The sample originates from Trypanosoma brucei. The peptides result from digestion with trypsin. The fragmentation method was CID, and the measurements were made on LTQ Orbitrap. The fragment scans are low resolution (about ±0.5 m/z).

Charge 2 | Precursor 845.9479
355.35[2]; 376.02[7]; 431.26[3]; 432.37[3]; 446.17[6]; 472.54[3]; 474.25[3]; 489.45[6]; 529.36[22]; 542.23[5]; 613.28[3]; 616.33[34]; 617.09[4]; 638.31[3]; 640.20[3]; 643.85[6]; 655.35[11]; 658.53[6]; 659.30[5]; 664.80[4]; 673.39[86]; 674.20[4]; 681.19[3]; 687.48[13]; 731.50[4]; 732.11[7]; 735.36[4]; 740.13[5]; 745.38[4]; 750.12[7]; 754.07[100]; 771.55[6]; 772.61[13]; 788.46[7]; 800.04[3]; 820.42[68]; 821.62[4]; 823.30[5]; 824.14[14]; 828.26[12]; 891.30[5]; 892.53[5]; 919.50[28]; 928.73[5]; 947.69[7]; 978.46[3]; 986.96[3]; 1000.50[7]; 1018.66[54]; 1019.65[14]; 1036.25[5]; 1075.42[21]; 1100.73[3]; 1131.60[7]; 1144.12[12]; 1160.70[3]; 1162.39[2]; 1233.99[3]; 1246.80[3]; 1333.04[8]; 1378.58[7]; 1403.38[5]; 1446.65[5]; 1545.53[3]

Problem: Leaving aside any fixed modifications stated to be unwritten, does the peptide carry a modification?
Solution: No modification to report.

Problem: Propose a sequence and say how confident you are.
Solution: {"LAPYDIVVFGSPQER": "99%"}

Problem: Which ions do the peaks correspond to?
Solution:
754.07	y13++
673.39	y6+ or b6+
820.42	y7+
1018.66	y9+
616.33	y5+
919.50	y8+
529.36	y4+
1075.42	b10+
1019.65	y9+ 13C
772.61	b7+
655.35	b6-H2O+ or y6-H2O+
1131.60	y10+
542.23	b5-H2O+
1246.80	y11+
432.37	y3+

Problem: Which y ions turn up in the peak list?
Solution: y3, y4, y5, y7, y8, y9, y10, y11 and y13.

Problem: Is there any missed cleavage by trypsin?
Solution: No.

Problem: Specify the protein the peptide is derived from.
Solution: Intraflagellar transport protein component, putative (Tb10.61.1590, Q388B0), residues 74 to 88.